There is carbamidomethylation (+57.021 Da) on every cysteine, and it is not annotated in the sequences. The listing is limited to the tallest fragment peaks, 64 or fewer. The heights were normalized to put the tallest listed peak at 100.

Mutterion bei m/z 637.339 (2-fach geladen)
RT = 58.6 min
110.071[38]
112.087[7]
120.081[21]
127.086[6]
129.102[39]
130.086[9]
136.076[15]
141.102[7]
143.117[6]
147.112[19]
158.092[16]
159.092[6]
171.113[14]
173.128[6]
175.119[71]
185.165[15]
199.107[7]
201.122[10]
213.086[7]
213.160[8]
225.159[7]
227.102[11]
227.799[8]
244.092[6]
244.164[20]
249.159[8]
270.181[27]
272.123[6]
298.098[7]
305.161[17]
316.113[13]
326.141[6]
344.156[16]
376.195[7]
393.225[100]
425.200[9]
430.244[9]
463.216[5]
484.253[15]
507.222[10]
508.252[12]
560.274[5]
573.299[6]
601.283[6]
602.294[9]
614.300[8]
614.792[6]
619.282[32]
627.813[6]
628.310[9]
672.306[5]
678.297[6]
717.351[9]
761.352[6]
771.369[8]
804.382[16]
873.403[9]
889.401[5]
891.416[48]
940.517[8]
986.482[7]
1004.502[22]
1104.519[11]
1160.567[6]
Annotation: [(129.102, "y(1)-H2O"), (130.086, "y(1)-NH3"), (143.117, "a(2)"), (147.112, "y(1)"), (171.113, "b(2)"), (244.164, "y(2)"), (270.181, "b(3)"), (484.253, "y(5)-H2O"), (717.351, "y(7)"), (804.382, "y(8)"), (873.403, "y(9)-H2O"), (891.416, "y(9)"), (986.482, "y(10)-H2O"), (1004.502, "y(10)")]
Leading candidate: LGVLSSSQNGSPK
Confidence in the match: near certain, 99%
Other candidates: n/a
Modified residues: none
Molecular formula: C53H92N16O20
Theoretical neutral mass: 1272.6674 Da
Share of listed intensity explained: 29%
Cleavages seen: 7 of 12
Protein: Polyhomeotic-like protein 3 (Phc3, Q8CHP6)
Protein positions: 221-233
Organism: Mus musculus
Order taken from the database: L1-G2, S7-S11

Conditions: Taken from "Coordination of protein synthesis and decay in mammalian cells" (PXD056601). Biological source: Mus musculus. The proteins were cleaved with trypsin. These are HCD spectra acquired on Orbitrap Exploris 480.